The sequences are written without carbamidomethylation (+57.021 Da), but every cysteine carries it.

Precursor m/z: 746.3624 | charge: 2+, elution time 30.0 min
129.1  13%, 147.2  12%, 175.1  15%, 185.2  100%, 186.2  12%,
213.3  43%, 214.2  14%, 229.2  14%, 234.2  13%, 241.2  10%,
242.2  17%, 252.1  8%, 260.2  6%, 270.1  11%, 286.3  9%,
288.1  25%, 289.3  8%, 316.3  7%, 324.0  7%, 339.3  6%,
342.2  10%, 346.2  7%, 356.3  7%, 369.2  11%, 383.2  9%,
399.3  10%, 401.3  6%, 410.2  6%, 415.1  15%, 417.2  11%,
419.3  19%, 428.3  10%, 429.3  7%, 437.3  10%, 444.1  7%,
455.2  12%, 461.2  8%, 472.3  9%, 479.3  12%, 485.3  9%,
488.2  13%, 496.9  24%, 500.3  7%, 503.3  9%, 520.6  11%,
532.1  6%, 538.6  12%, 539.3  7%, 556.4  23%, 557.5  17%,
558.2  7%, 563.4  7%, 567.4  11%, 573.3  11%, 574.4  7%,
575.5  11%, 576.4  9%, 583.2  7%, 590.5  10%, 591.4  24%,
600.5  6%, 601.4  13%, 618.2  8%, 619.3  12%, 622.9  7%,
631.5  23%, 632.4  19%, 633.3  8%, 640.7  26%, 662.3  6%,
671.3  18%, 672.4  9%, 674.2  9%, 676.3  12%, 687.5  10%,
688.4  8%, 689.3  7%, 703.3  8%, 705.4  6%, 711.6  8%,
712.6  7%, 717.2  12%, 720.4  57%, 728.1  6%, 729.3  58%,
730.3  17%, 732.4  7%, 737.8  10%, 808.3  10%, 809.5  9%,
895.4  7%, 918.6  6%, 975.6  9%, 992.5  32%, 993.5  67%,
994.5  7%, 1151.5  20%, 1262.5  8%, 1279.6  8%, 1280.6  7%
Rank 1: IVEGTPSHDHGQSK 0.99
Mods: none
Precursor mass error: -0.8 ppm
Explained intensity: 28%
Cleavages seen: 11 of 13
Measured neutral mass: 1490.710 Da
Order taken from the database: I1-V2, G11-Q12
Assignments:
ion	m/z
y1-H2O	129.1
y1	147.2
a2	185.2
b2	213.3
y2	234.2
b3	342.2
b4	399.3
y4-H2O	401.3
y4	419.3
a5	472.3
y9^2	496.9
b5	500.3
y5	556.4
y6	671.3
y6 13C	672.4
y7	808.3
y8	895.4
b9-H2O	918.6
y9	992.5
y12	1279.6
y12 13C	1280.6

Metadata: organism=Salmonella phage SPN3US. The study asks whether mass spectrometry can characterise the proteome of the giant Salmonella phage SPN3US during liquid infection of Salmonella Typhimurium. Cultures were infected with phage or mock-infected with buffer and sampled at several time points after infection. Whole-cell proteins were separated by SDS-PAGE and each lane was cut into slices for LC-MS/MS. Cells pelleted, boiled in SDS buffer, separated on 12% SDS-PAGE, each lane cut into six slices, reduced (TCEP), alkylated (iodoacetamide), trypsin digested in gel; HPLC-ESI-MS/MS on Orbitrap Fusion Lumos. Experimental condition: material: cells; medium: M9CA medium with glucose. Cleaved with trypsin. Mass spectrometer: Orbitrap Fusion Lumos. Fragment masses are of low resolution, good to about 0.5 m/z.